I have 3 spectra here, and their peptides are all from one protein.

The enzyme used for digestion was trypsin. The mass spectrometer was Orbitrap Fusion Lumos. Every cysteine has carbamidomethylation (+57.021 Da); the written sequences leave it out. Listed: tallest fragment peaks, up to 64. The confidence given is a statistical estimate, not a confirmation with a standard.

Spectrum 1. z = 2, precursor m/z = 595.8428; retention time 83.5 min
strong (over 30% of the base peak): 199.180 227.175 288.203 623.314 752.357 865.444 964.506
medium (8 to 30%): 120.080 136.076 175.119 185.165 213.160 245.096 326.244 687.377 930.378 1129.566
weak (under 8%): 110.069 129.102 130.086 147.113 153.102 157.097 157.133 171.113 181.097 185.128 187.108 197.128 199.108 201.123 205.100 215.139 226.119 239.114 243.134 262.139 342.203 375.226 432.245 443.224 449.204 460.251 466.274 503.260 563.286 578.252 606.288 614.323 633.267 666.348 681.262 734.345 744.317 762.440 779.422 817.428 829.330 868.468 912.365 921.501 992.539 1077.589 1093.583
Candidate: LIVIEYGDLR [99%]
Fragment ions: 136.076: imm Y | 175.119: y1 | 185.165: internal-IV-CO | 199.180: a2 | 213.160: internal-IV | 215.139: internal-IE-CO | 227.175: b2 | 243.134: internal-IE | 288.203: y2 | 326.244: b3 | 342.203: internal-VIE | 443.224: y4-NH3 | 449.204: internal-YGDL | 460.251: y4 | 606.288: y5-NH3 | 623.314: y5 | 734.345: y6-H2O | 752.357: y6 | 865.444: y7 | 964.506: y8 | 1077.589: y9

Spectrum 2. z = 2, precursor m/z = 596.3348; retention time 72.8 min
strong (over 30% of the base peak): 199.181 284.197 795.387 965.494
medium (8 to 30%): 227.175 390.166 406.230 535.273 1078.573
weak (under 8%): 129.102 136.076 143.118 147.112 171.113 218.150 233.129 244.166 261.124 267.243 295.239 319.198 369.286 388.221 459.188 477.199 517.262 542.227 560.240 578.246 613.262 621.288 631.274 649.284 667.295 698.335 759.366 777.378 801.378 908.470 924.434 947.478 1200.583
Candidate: ILGLPYESTAK [99%]
Fragment ions: 129.102: y1-H2O | 136.076: imm Y | 143.118: internal-LG-CO | 147.112: y1 | 171.113: internal-LG | 199.181: a2 | 218.150: y2 | 227.175: b2 | 233.129: internal-PY-CO | 261.124: internal-PY | 284.197: b3 | 319.198: y3 | 388.221: y4-H2O | 390.166: internal-PYE | 406.230: y4 | 477.199: internal-PYES | 517.262: y5-H2O | 535.273: y5 | 578.246: internal-PYEST | 649.284: internal-PYESTA | 698.335: y6 | 777.378: y7-H2O | 795.387: y7 | 908.470: y8 | 947.478: y9-H2O | 965.494: y9 | 1078.573: y10

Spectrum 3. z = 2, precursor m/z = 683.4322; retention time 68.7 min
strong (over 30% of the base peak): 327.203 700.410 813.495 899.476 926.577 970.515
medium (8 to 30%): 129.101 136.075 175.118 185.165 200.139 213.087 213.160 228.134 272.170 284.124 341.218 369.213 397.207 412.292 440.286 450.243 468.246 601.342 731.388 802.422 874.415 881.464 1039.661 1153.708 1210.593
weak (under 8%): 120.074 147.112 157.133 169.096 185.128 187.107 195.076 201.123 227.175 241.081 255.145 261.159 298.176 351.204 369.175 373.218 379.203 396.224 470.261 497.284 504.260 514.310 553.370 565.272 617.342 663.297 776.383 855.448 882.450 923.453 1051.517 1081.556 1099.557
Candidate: VLNIIIVSPNKR [99%]
Fragment ions: 169.096: internal-VS-H2O | 175.118: y1 | 185.165: a2 | 187.107: internal-VS | 200.139: internal-LN-CO | 213.160: b2 | 227.175: internal-II | 228.134: internal-LN | 327.203: b3 | 341.218: internal-LNI | 412.292: a4 | 440.286: b4 | 497.284: y4-NH3 | 514.310: y4 | 553.370: b5 | 601.342: y5 | 700.410: y6 | 813.495: y7 | 926.577: y8 | 1039.661: y9 | 1153.708: y10

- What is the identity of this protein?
  Vps16 N-terminal domain-containing protein (g.23180, A0A1B6G3L0, Cuerna arida).

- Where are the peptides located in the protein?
  VLNIIIVSPNKR (60-71), ILGLPYESTAK (97-107), LIVIEYGDLR (222-231).

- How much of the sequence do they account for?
  Residues covered: 33; residues in the protein: 359; coverage: 9%.